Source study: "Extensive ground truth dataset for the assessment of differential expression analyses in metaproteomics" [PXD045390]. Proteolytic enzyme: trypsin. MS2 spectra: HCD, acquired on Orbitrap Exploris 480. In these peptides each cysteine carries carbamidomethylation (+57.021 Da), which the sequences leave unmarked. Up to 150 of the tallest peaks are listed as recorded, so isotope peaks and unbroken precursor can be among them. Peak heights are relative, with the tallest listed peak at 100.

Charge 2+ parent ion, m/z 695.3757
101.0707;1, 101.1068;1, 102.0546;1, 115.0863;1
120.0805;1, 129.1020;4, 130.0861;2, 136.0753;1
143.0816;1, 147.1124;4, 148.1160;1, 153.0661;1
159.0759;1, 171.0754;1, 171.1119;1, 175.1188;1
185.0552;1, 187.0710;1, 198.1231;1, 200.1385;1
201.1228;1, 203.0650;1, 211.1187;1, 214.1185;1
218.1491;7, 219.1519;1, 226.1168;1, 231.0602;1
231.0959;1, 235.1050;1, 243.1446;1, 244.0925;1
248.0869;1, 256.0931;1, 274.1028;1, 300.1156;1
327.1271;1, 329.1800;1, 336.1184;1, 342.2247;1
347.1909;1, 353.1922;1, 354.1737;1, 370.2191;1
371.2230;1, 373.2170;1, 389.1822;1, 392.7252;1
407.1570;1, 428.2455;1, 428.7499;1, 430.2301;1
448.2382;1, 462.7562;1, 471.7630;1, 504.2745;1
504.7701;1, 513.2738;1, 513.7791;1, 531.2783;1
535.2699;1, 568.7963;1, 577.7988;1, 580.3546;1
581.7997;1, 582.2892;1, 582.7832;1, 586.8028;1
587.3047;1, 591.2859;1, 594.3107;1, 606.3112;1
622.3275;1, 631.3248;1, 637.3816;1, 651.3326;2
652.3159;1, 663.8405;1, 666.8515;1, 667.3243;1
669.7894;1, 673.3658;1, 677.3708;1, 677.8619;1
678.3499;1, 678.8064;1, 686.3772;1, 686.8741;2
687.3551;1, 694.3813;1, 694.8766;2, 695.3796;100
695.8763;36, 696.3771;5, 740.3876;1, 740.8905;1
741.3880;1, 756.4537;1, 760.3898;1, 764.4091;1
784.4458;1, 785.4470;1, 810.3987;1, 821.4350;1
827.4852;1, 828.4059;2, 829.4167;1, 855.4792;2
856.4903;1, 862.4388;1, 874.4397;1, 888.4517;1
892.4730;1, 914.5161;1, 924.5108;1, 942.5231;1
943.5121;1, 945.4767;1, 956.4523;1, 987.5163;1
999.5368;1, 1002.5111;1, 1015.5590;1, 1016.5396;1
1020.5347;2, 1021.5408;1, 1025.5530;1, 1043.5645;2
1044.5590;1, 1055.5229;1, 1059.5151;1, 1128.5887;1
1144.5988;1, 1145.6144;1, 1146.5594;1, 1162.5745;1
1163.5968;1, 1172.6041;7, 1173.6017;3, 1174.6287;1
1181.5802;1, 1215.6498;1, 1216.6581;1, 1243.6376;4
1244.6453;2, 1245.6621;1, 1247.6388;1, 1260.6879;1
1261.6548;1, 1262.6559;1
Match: AAARPLGFASTEAK, 0.99
Mods: none
Formula: C61H100N18O19
Precursor mass error: -3.1 ppm
Intensity explained: 85%
Cleavages seen: 11 of 13
Measured neutral mass: 1388.737 Da
Residues the ladder does not order: P5-L6
Peak assignments: 101.1068 (imm K), 102.0546 (imm E), 115.0863 (a2), 120.0805 (imm F), 129.1020 (y1-18), 130.0861 (y1-17), 143.0816 (b2), 147.1124 (y1), 148.1160 (y1+i), 159.0759 (int(AS)), 171.1119 (int(LG)), 200.1385 (y2-18), 201.1228 (y2-17), 214.1185 (b3), 218.1491 (y2), 219.1519 (y2+i), 231.0959 (int(TE)), 329.1800 (y3-18), 342.2247 (a4), 347.1909 (y3), 353.1922 (b4-17), 370.2191 (b4), 371.2230 (b4+i), 392.7252 (b8^2), 428.2455 (b9^2), 428.7499 (b9^2+i), 430.2301 (y4-18), 448.2382 (y4), 462.7562 (b10-18^2), 471.7630 (b10^2), 513.2738 (b11-18^2), 513.7791 (b11-18^2+i), 535.2699 (y5), 577.7988 (b12-18^2), 580.3546 (b6), 586.8028 (b12^2), 587.3047 (b12^2+i), 606.3112 (y6), 622.3275 (b13^2), 637.3816 (b7), 686.3772 (p-18^2), 686.8741 (p-17^2), 695.3796 (p^2), 695.8763 (p^2+i), 696.3771 (p^2+2i), 756.4537 (a8), 784.4458 (b8), 785.4470 (b8+i), 810.3987 (y8), 827.4852 (a9), 855.4792 (b9), 856.4903 (b9+i), 914.5161 (a10), 924.5108 (b10-18), 942.5231 (b10), 1002.5111 (y10-18), 1020.5347 (y10), 1021.5408 (y10+i), 1025.5530 (b11-18), 1043.5645 (b11), 1044.5590 (b11+i), 1172.6041 (b12), 1173.6017 (b12+i), 1215.6498 (a13), 1216.6581 (a13+i), 1243.6376 (b13), 1244.6453 (b13+i)